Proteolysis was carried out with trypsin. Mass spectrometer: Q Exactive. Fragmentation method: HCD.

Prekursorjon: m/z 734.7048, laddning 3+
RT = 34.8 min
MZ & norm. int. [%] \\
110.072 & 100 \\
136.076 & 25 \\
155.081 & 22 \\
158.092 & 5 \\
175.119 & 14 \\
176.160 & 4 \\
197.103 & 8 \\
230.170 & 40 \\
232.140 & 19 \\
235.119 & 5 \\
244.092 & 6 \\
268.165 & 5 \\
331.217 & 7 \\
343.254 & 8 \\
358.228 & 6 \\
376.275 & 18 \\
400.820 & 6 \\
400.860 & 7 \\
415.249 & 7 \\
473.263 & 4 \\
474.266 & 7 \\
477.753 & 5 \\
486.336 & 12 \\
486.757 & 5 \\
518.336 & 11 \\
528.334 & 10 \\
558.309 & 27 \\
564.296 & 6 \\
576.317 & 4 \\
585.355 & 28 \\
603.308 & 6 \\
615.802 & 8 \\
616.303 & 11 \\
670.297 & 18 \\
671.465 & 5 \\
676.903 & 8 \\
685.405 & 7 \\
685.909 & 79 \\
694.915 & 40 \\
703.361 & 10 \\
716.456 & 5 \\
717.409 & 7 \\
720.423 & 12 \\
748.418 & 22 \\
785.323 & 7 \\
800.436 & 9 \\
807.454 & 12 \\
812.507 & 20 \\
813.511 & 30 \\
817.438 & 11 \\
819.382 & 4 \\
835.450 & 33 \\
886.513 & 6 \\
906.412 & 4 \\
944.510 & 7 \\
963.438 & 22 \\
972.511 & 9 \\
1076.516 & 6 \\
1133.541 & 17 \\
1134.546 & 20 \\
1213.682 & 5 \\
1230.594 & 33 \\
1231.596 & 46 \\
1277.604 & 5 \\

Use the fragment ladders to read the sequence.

With a charge of 3+, the precursor at m/z 734.7048 amounts to 2201.093 Da as a neutral molecule.

y ladder, read from the C-terminal end, beginning with water plus a proton (19.018):
y1 175.119: +156.101 = R
y2 232.140: +57.021 = G
y4 474.266: +242.126 = a mass that would fit E + L/I
y5 603.308: +129.042 = E
y7 819.382: +216.074 = a mass that would fit D + T, or E + S
y8 906.412: +87.030 = S
y9 963.438: +57.026 = G
y10 1076.516: +113.078 = L/I
y11 1133.541: +57.025 = G
y12 1230.594: +97.053 = P
Step from the final y ion to the whole peptide (MH+): 971.51 = a gap, left open

The b series goes from the N-terminus, and its starting value is a proton (1.007):
b ion 358.228: +357.221 = a mass that would fit Q, or A + G, after taking off the terminal +229.16
b ion 415.249: +57.021 = G
b ion 528.334: +113.085 = L/I
b ion 585.355: +57.021 = G
b ion 748.418: +163.063 = Y
b ion 835.450: +87.032 = S
b ion 972.511: +137.061 = H

Putting the steps together: {357.221}GLGYSHPGLGS{216.074}E{242.126}GR. This is not a full sequence. L = Leu or Ile.

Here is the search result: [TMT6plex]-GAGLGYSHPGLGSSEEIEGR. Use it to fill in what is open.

Gap 357.221 -> [TMT6plex]-GA (357.222)
Gap 216.074 -> SE (216.075)
Gap 242.126 -> IE (242.127)
Its calculated mass is 2201.092 Da, and the precursor gives 2201.093.

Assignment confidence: 99%
Fragment assignments: y1 (175.119); y2 (232.140); y4 (474.266); y5 (603.308); y7 (819.382); y8 (906.412); y9 (963.438); y10 (1076.516); y11 (1133.541); y12 (1230.594); y12 2+ (615.802); b2 (358.228); b3 (415.249); b4 (528.334); b5 (585.355); b6 (748.418); b7 (835.450); b8 (972.511); b8 2+ (486.757); y1-NH3 (158.092); b7-H2O (817.438); b8-H2O 2+ (477.753); a6 (720.423); a7 (807.454); a8 (944.510); internal PG (155.081); internal HP (235.119); internal PGL (268.165); H immonium (110.072); Y immonium (136.076); cleaved tag (230.170); y12 2+ iso1 (616.303); y11 iso1 (1134.546); y12 iso1 (1231.596)